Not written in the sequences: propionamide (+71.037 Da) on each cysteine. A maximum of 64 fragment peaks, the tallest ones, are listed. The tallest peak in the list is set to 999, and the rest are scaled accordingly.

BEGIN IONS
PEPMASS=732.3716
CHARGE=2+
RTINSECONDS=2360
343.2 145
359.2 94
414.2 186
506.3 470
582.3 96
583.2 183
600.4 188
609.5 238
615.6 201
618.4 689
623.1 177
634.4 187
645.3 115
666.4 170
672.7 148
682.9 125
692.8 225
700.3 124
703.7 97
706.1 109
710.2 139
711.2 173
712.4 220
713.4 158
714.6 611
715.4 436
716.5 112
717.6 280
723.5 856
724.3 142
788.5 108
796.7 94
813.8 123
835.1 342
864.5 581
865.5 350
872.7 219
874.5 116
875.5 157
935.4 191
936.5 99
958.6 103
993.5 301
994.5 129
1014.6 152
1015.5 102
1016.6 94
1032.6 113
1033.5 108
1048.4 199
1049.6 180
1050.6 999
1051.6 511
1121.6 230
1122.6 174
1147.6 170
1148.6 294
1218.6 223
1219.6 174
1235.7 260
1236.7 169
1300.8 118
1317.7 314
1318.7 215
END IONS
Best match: VENAGEETQFLVK, 99%
Modified residues: none; Formula: C64H102N16O23; Calculated monoisotopic mass: 1462.7304 Da; Precursor error: -1.2 ppm; Share of listed intensity explained: 54%
Peak assignments: 359.2 [y3] | 506.3 [y4] | 634.4 [y5] | 864.5 [y7] | 993.5 [y8] | 1050.6 [y9] | 1121.6 [y10] | 1235.7 [y11] | 618.4 [y11^2] | 682.9 [y12^2] | 343.2 [b3] | 414.2 [b4] | 600.4 [b6] | 1218.6 [b11] | 1317.7 [b12] | 1032.6 [y9-H2O] | 582.3 [b6-H2O] | 583.2 [b6-NH3] | 723.5 [prec-H2O^2] | 865.5 [y7 13C] | 994.5 [y8 13C] | 1051.6 [y9 13C] | 1122.6 [y10 13C] | 1219.6 [b11 13C] | 1236.7 [y11 13C] | 1318.7 [b12 13C]

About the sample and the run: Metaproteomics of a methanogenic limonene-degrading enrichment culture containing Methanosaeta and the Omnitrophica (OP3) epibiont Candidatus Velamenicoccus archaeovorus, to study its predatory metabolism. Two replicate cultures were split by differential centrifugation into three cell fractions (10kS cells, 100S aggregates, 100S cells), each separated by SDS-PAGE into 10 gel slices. Experimental condition: run type: fraction series; organism: Methanosaeta and Candidatus Velamenicoccus archaeovorus (enrichment culture); material: cells; medium: methanogenic medium with limonene as carbon source; extract: 10 000 S pellet (10kS cells); fraction: gel slice 02. The sample was digested using trypsin. MS2 spectra: CID, acquired on LTQ Orbitrap Velos. Expect fragment mass errors of up to 0.5 m/z.